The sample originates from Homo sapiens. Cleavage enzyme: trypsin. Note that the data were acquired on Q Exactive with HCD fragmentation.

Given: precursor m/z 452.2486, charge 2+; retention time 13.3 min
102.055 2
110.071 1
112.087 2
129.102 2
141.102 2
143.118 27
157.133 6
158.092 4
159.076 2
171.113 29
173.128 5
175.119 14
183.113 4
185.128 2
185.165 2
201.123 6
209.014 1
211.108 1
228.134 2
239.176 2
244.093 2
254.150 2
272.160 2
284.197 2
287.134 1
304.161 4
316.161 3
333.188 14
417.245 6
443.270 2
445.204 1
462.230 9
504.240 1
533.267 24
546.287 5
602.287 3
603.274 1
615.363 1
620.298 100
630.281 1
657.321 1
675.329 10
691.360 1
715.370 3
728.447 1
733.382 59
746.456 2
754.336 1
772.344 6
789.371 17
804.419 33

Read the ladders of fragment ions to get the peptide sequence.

At charge 2+, a precursor m/z of 452.2486 gives a neutral mass of 902.483 Da.

We read the y series from the C-terminus, starting from water plus a proton (19.018):
y1 175.119: +156.101 = R
y3 333.188: +158.069 = a mass that would fit A + S, or G + T
y4 462.230: +129.042 = E
y5 533.267: +71.037 = A
y6 620.298: +87.031 = S
y7 733.382: +113.084 = L/I
y8 804.419: +71.037 = A
Between the last y ion and the whole peptide (MH+): 99.07 = V

b-ion series, N-terminus onward, starting at 1.007 (a proton):
b2 171.113: +170.106 = a mass that would fit A + V, or G + L/I
b3 284.197: +113.084 = L/I

So far the sequence reads VALSAE[gap 158.069]R, with masses in place of the unread parts. I and L are not distinguished.

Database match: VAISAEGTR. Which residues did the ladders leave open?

Gap 158.069 -> GT (158.069)
Whole peptide: calculated 902.482 Da, measured 902.483.

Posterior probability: 99%
Annotated peaks:
immonium E 102.055
immonium R-NH3 112.087
a2 143.118
int(AI-CO) 157.133
y1-NH3 158.092
int(SA) 159.076
b2 171.113
int(IS-CO) 173.128
y1 175.119
int(IS-H2O) 183.113
int(AI) 185.128
int(IS) 201.123
int(AIS-H2O) 254.150
int(AIS) 272.160
b3 284.197
y3-NH3 316.161
y3 333.188
y4-NH3 445.204
y4 462.230
y5 533.267
y6-H2O 602.287
y6-NH3 603.274
y6 620.298
y7-H2O 715.370
y7 733.382
y8 804.419